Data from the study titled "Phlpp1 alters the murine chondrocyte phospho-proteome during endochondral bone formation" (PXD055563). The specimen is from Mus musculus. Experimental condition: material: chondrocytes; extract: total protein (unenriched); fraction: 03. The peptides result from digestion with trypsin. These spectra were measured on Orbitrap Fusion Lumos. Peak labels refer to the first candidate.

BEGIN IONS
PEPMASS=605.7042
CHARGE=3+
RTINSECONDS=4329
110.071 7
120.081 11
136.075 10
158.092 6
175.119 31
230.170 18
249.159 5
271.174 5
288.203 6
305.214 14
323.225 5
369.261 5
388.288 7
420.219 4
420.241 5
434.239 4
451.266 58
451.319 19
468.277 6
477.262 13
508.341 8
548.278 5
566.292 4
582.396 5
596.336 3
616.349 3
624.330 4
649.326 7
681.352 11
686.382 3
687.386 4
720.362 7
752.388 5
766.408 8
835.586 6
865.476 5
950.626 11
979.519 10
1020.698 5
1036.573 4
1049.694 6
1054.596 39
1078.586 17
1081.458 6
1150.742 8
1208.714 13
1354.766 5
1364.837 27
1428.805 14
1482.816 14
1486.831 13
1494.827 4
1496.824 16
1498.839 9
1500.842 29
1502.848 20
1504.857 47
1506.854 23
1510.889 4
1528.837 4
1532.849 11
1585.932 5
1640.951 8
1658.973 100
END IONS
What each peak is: 175.119: y1 +R, 288.203: y2 +I, 451.266: y3 +Y, 566.292: y4 +D, 766.408: y6 +TV, 865.476: y7 +V, 979.519: y8 +N, 1078.586: y9 +V, 369.261: b1^2 +[TMTpro]-K[TMTpro], 950.626: b3 +VN, 1049.694: b4 +V, 1150.742: b5 +T, 1364.837: b7 +VD, 158.092: y1-NH3, 271.174: y2-NH3, 434.239: y3-NH3, 548.278: y4-H2O, 136.075: imm Y, 305.214: intact tag
What it could be:
#1 [TMTpro]-K[TMTpro]VNVTVDYIR - secure, 99%
Mods: a TMTpro tag on the N-terminus and a TMTpro tag on K1
Monoisotopic mass: 1814.0911 Da
Precursor mass error: -0.2 ppm
Matched intensity: 30%
Backbone bonds with an ion: 9 of 9
Source protein: Staphylococcal nuclease domain-containing protein 1 (Snd1, Q78PY7)
Protein positions: 414-423
Protein's organism: Mus musculus
Precursor neutral mass: 1814.091 Da